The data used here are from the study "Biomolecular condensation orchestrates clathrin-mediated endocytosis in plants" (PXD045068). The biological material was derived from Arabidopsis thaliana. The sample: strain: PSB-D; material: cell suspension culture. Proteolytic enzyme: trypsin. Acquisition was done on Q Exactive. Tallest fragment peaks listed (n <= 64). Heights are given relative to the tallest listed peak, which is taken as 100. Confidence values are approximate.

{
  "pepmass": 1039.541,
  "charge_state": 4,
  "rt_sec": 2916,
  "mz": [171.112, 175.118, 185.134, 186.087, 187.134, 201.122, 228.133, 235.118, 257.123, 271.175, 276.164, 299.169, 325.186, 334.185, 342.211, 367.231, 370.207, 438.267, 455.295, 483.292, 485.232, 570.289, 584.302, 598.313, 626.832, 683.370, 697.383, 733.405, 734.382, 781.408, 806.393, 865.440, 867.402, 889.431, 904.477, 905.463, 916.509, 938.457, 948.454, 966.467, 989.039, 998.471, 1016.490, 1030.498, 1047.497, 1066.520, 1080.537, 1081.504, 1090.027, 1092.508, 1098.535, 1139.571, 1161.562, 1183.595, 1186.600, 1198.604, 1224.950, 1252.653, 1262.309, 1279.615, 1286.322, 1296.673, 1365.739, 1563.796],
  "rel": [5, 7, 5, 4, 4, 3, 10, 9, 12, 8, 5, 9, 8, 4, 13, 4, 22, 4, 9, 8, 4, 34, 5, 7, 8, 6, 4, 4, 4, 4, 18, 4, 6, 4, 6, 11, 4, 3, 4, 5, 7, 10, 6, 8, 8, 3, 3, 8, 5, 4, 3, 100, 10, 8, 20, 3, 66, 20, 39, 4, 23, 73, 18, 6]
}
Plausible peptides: {"LGGAALDVFEQEPHVPEELFGLENVVLLPHVGSGTVETR": 0.90}
Molecular formula: C187H292N48O59
Monoisotopic mass: 4154.1324 Da
Intensity explained: 73%
Protein: Glyoxylate/hydroxypyruvate reductase A HPR2 (HPR2, Q9CA90)
Species: Arabidopsis thaliana
Precursor neutral mass: 4154.135 Da
Fragment assignments:
| m/z | ion |
|---|---|
| 1139.57 | y11+ |
| 1296.67 | y24++ |
| 1224.95 | y33+++ |
| 570.29 | y11++ |
| 1286.32 | y35+++ |
| 370.21 | b5+ |
| 1186.60 | y32+++ |
| 1252.65 | y12+ |
| 806.39 | y8+ |
| 1365.74 | y13+ |
| 342.21 | a5+ |
| 257.12 | int. GGAA |
| 905.46 | y9+ |
| 228.13 | b3+ |
| 235.12 | int. PH |
| 455.30 | a6+ |
| 299.17 | b4+ |
| 626.83 | y12++ |
| 483.29 | b6+ |
| 271.18 | a4+ |
| 989.04 | y19++ |
| 598.31 | b7+ |
| 175.12 | y1+ |
| 683.37 | y13++ |
| 1016.49 | b19++ |
| 1090.03 | b20++ |
| 276.16 | y2+ |
| 171.11 | b2+ |
| 697.38 | b8+ |
| 186.09 | int. GGA |
| 334.19 | int. PHV |
| 201.12 | int. TV |